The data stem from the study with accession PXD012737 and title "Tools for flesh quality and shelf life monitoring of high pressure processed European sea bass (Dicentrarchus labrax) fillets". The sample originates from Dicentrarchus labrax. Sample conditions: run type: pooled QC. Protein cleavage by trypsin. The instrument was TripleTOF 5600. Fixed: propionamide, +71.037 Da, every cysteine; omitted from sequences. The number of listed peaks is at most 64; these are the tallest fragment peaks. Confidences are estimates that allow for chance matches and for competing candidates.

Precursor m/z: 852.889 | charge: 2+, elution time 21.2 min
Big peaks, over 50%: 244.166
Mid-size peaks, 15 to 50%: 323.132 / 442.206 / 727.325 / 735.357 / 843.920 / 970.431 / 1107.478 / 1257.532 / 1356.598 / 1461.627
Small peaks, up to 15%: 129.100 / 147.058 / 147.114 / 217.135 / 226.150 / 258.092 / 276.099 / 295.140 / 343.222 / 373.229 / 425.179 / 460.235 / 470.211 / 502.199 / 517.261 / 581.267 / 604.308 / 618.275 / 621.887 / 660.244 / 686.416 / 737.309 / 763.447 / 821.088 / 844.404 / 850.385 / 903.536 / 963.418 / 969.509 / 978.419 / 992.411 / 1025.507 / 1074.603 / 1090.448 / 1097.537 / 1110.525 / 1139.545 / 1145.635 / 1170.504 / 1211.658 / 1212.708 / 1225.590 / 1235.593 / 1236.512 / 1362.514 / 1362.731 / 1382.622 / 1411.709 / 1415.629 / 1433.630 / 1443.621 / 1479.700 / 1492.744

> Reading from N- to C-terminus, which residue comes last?
K, that is, lysine.

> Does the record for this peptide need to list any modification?
Yes. Reportable: cyclisation to pyroglutamate on the N-terminus.

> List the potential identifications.
(-17.03)-QNPFKEQDMSCVPK
Confidence: almost certain, 99%

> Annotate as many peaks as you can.
147.114 y1, 244.166 y2, 604.308 y5, 735.357 y6, 850.385 y7, 978.419 y8, 1107.478 y9, 1235.593 y10, 1382.622 y11, 1479.700 y12, 323.132 b3, 470.211 b4, 970.431 b8, 1461.627 b12, 1090.448 y9-NH3, 581.267 b5-NH3, 1170.504 b10-H2O, 1443.621 b12-H2O, 295.140 a3, 1433.630 a12

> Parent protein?
Myosin-binding protein C, fast-type (mybpc2b, A0A8C4ESW7), residues 1072 to 1085; the same sequence is also encoded elsewhere (other genes: 1).

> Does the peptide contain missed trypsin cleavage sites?
Yes, 1; the enzyme did not cut after K5.